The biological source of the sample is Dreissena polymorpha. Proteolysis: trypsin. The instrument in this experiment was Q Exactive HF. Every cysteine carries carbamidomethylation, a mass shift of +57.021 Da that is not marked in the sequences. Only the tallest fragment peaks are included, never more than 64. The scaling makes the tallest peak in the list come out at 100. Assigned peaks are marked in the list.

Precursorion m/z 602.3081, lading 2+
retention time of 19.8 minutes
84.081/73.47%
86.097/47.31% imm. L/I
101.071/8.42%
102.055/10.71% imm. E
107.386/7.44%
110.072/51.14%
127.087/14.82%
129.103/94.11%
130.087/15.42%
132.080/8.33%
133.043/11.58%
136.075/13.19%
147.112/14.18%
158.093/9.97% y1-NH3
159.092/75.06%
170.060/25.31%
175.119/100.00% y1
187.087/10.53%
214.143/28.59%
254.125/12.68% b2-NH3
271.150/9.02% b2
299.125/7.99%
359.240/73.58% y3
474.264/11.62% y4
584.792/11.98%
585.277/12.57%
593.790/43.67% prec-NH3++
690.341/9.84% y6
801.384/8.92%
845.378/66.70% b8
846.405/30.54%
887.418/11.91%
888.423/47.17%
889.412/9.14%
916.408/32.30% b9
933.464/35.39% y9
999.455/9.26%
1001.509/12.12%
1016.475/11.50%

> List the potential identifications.
NRSGVSEDALR
Confidence in the match: 99%